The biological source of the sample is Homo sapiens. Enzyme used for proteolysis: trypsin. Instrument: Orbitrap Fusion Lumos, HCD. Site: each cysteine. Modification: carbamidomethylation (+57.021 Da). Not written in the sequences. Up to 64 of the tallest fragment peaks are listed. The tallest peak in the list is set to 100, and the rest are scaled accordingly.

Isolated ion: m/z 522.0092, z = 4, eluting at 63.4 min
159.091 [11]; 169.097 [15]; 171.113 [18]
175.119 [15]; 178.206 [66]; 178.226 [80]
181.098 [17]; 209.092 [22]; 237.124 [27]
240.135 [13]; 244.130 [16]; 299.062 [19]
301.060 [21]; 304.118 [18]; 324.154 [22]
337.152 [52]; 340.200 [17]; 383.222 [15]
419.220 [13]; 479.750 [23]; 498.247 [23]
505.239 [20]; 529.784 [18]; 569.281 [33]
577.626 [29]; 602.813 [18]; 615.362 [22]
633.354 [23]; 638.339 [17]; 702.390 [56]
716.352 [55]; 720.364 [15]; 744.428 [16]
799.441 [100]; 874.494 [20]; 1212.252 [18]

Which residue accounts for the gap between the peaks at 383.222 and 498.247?
Gap: 115.025 | Match: aspartate (D) | Residue mass: 115.027

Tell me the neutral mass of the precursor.
Applying (m/z − 1.00728) × 4 yields 2084.008 Da.

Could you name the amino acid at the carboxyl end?
Arginine, symbol R.

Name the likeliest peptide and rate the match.
EPQPAASEAFVK[GG]FADAHR (confidence 99%)

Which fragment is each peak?
y1: 175.12
y3: 383.22
y4: 498.25
y5: 569.28
y6: 716.35
y7++: 479.75
y9++: 602.81
y10++: 638.34
y15+++: 577.63
b2-H2O: 209.09
b3-H2O: 337.15
b5-H2O: 505.24
int(PAA): 240.14

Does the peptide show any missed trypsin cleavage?
Missed cleavages: none.

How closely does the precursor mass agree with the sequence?
Computed m/z 522.0092, giving +0.1 ppm error.

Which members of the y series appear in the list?
y1, y3, y4, y5, y6, y7, y9, y10 and y15.